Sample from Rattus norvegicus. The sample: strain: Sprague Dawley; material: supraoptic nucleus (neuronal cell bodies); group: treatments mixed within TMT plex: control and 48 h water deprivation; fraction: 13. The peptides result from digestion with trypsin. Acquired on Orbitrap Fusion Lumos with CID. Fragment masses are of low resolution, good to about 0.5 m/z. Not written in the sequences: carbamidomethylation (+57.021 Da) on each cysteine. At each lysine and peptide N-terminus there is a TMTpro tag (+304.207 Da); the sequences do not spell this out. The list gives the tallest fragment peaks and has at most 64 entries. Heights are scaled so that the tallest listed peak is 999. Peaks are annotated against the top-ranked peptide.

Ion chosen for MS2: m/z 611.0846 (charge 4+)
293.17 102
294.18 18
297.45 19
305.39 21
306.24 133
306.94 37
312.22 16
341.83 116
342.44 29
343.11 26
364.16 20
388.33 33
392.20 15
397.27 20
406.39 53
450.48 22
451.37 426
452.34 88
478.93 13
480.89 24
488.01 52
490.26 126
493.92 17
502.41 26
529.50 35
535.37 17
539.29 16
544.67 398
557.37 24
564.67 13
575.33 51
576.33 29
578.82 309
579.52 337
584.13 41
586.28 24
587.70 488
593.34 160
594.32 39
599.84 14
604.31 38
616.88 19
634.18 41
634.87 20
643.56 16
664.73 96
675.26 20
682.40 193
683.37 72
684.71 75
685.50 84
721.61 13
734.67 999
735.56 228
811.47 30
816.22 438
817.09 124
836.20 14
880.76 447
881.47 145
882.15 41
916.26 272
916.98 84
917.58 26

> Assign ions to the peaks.
451.37: y1+ +K, 306.24: y2++ +C, 682.40: y3+ +A, 341.83: y3++, 811.47: y4+ +E, 406.39: y4++, 529.50: b8++, 578.82: b9++ +V, 734.67: b12++ +PDV, 816.22: b13++ +Y, 880.76: b14++ +E, 916.26: b15++ +A, 593.34: y2-H2O+, 452.34: y1+ M+1, 683.37: y3+ M+1

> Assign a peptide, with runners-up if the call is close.
GFGHIGIAVPDVYEACK
P(correct): 99%
Alternative assignments: nothing close

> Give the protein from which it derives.
Lactoylglutathione lyase (Glo1, Q6P7Q4), residues 124 to 140.